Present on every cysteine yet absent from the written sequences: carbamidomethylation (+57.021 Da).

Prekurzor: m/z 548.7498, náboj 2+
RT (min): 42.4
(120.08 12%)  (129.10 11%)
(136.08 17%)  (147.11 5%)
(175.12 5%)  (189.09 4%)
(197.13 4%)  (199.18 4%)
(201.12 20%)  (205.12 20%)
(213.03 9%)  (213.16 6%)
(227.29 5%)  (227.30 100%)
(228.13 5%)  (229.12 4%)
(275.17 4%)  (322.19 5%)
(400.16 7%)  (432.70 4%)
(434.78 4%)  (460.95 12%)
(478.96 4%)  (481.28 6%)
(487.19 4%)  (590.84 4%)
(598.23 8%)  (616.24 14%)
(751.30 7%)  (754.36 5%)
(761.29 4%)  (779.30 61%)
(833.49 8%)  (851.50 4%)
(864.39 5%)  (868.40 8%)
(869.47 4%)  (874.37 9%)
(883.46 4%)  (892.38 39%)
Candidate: DFHSEYIVS
Posterior probability: 99%
Chemical formula: C50H69N11O17
Bond coverage: 5 of 8
Protein: Apolipoprotein B-100 (APOB, P04114)
Taxon: Homo sapiens
Measured neutral mass: 1095.485 Da
Peaks accounted for:
m/z 205.12: y2
m/z 400.16: b3
m/z 487.19: b4
m/z 616.24: b5
m/z 779.30: b6
m/z 892.38: b7
m/z 598.23: b5-H2O
m/z 761.29: b6-H2O
m/z 874.37: b7-H2O
m/z 751.30: a6
m/z 864.39: a7
m/z 213.16: internal IV
m/z 120.08: immonium F
m/z 136.08: immonium Y

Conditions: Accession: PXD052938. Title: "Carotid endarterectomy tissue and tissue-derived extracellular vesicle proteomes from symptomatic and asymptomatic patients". The sample under study is from Homo sapiens. Proteins were digested with trypsin. MS2 spectra: HCD, acquired on Orbitrap Exploris 480.